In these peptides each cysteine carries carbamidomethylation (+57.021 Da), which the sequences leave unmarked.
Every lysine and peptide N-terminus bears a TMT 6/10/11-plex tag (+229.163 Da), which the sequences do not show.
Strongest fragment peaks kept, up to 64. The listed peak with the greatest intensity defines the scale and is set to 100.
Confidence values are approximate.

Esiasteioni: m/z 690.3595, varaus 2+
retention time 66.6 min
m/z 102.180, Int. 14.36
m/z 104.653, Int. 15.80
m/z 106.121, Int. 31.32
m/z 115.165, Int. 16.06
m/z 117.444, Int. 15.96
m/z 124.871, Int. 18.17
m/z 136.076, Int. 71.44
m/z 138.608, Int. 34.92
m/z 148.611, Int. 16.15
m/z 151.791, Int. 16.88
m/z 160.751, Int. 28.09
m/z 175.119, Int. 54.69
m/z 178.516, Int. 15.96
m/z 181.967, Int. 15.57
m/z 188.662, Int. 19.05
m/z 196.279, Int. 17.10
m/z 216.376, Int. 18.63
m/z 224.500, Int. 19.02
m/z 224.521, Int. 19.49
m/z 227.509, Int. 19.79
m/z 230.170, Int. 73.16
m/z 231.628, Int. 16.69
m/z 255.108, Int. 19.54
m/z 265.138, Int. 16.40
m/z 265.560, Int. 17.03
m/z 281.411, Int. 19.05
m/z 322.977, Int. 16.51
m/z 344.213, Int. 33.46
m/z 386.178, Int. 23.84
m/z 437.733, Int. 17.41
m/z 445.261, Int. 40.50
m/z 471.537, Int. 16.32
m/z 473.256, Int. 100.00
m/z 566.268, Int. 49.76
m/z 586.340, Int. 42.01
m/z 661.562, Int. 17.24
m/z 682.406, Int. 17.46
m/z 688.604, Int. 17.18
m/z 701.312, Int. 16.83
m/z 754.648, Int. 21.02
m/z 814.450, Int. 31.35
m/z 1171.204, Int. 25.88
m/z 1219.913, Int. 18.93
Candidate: NEILDYNNR, 0.95
Mass error: +0.0 ppm | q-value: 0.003 | Stretches of unproven order: L4-D5, Y6-N8
Peaks accounted for: imm Y 136.08, y1 175.12, intact tag 230.17, b1 344.21, y3-NH3 386.18, a2 445.26, b2 473.26, y4 566.27, b3 586.34, b5 814.45

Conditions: Organism of origin: Drosophila melanogaster. Recorded for this sample: material: whole embryos; time: 3-5 h after egg laying (post-MZT); extract: iPOND streptavidin pull-down of EdU-labelled nascent chromatin; multiplexed conditions: EdU pulse and thymidine chase replicates. The proteins were cleaved with trypsin. Fragmentation was done with HCD.